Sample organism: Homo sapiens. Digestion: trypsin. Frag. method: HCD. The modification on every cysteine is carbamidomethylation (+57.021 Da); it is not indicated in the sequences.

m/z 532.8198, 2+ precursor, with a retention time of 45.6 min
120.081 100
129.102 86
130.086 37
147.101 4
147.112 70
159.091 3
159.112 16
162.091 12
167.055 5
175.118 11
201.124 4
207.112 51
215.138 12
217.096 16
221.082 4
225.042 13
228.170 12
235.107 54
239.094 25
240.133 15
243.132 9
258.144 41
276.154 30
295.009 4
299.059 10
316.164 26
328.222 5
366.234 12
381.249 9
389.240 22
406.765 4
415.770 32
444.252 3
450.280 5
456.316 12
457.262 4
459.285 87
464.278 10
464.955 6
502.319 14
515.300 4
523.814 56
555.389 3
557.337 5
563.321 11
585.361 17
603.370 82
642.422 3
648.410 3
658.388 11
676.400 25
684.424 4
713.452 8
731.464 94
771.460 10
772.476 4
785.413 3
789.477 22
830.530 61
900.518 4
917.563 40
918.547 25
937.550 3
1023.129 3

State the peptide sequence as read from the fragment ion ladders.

Precursor: m/z 532.8198; charge: 2+; neutral mass: 1063.625 Da.

The y-ion series, read from the C-terminus, with a start of 19.018 (water plus a proton):
y1 147.112: +128.094 = K
y2 276.154: +129.042 = E
y3 389.240: +113.086 = L/I
y4 502.319: +113.079 = L/I
y5 603.370: +101.051 = T
y6 731.464: +128.094 = K
y7 830.530: +99.066 = V
y8 917.563: +87.033 = S
MH+ minus the last y ion: 147.07 = F

Reading the b ions from the N-terminus, with a proton (1.007) as the start:
b2 235.107: +234.100 = perhaps A + Y, or F + S, or H + P (order unknown)
b? 563.321: +328.214 = unidentified residues
b? 676.400: +113.079 = L/I
b? 789.477: +113.077 = L/I
Remaining mass between the last b ion and MH+ - H2O: 257.14 = perhaps E + K, or R + T (order unknown)

Peptide: FSVKTLLEK | calculated mass: 1063.628 Da. The ladders do not distinguish L from I.

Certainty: 99%
Annotated peaks: 120.081 = imm(F), 129.102 = y1-H2O+, 130.086 = y1-NH3+, 147.112 = y1+, 207.112 = a2+, 215.138 = int. TL, 217.096 = b2-H2O+, 228.170 = int. VK, 235.107 = b2+, 243.132 = int. LE, 258.144 = y2-H2O+, 276.154 = y2+, 316.164 = b3-H2O+, 328.222 = int. TLL, 366.234 = y6++, 389.240 = y3+, 406.765 = y7-H2O++, 415.770 = y7++, 450.280 = y8-H2O++, 456.316 = int. KTLL, 457.262 = int. TLLE, 459.285 = y8++, 502.319 = y4+, 523.814 = parent-H2O++, 563.321 = b5+, 585.361 = y5-H2O+, 603.370 = y5+, 648.410 = a6+, 658.388 = b6-H2O+, 676.400 = b6+, 713.452 = y6-H2O+, 731.464 = y6+, 789.477 = b7+, 830.530 = y7+, 900.518 = b8-H2O+, 917.563 = y8+